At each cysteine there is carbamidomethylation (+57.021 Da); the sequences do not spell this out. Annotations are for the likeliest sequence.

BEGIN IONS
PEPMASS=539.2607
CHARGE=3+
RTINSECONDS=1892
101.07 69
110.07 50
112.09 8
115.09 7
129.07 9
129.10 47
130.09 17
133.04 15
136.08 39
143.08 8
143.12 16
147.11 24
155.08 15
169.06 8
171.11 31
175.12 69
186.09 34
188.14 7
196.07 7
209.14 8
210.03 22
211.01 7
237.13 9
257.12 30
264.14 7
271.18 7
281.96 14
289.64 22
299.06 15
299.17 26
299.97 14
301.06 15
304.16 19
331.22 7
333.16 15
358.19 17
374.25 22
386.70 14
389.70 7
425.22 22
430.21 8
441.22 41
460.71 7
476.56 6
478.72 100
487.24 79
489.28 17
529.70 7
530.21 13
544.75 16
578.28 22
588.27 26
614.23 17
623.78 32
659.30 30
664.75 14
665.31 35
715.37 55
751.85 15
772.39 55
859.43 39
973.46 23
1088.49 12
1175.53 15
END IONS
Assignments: 101.07 -> Imm-Q; 112.09 -> Imm-R-NH3; 115.09 -> int AA-CO; 143.08 -> int AA; 143.12 -> a2; 155.08 -> int GP; 171.11 -> b2; 175.12 -> y1; 186.09 -> int GQ; 257.12 -> int GQA; 271.18 -> a3; 299.17 -> b3; 358.19 -> y6++; 374.25 -> y3; 386.70 -> y7++; 430.21 -> y8++; 478.72 -> y9-NH3++; 487.24 -> y9++; 489.28 -> y4; 544.75 -> y10++; 588.27 -> y11++; 623.78 -> y12++; 659.30 -> y13++; 715.37 -> y6; 751.85 -> y15++; 772.39 -> y7; 859.43 -> y8; 973.46 -> y9; 1088.49 -> y10; 1175.53 -> y11
Top candidate: LGQAASDNSGPEDAKR - 99%
PTMs: none
Molecular formula: C64H106N22O27
Precursor mass error: +0.3 ppm
Intensity explained: 60%
Backbone bonds with an ion: 13 of 15
Observed mass: 1614.760 Da
Residues the ladder does not order: P11-E12, A14-K15

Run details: Origin (species): Homo sapiens. The peptide ions were fragmented by HCD.